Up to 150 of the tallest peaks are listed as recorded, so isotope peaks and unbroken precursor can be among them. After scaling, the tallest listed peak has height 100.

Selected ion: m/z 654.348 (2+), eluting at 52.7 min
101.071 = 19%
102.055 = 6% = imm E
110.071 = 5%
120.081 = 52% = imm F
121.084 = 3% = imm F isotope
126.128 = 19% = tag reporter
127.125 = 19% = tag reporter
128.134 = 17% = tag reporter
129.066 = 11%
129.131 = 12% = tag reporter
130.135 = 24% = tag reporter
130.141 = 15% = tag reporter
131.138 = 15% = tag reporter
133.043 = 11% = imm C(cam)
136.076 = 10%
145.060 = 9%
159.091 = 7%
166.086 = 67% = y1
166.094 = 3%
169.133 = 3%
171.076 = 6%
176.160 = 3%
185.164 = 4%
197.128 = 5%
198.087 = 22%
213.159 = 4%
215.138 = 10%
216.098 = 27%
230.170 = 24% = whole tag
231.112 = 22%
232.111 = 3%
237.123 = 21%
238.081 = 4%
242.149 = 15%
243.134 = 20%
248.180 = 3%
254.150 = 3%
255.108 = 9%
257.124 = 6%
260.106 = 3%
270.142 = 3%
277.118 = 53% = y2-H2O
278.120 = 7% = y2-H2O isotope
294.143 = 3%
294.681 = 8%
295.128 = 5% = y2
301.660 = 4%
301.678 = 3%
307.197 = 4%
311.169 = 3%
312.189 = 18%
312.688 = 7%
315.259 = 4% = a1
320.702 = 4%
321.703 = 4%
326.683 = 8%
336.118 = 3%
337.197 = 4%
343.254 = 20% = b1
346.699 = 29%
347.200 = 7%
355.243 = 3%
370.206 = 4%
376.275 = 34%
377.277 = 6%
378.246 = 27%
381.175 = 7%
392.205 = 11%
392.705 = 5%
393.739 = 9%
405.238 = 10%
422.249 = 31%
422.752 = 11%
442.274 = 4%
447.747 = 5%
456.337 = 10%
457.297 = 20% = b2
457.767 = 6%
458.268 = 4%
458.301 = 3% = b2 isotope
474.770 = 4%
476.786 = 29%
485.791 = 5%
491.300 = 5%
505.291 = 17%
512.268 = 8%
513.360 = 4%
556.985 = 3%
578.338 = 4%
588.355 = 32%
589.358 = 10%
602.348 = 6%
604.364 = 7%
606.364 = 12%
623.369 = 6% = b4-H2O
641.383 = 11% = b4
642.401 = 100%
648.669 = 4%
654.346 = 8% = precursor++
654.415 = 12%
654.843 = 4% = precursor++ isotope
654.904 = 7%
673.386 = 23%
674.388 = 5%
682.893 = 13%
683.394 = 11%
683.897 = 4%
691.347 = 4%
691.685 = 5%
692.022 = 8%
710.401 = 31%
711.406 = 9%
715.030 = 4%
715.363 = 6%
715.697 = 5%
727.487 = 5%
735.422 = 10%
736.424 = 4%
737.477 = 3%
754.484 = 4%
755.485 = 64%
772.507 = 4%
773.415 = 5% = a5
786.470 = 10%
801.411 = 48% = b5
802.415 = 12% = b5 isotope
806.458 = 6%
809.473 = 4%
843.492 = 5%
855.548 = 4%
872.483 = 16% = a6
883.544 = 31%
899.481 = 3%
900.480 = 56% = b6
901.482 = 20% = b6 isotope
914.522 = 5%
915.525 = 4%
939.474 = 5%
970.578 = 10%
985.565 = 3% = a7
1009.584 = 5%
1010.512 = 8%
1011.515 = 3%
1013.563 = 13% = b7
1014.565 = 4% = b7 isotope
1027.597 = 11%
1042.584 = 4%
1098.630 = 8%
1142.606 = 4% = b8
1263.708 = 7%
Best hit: [TMT6plex]-INPSC[Carbamidomethyl]VIEF - firm, 99%
Molecular formula: C56[13C]4H95N12[15N]O17S; Share of listed intensity explained: 34%; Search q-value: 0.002; Protein: Restriction endonuclease subunit R (E8L03_10900, A0ABX6NGR6); Protein positions: 233-241; Neutral mass: 1306.681 Da; Residues the ladder does not order: P3-S4

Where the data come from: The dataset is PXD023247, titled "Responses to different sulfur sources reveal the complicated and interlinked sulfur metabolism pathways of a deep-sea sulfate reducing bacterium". Source species: Oceanidesulfovibrio marinus. The sample: run type: fraction series; strain: CS1; material: cells. The protease used was trypsin. The instrument in this experiment was Q Exactive Plus; ions were fragmented by HCD.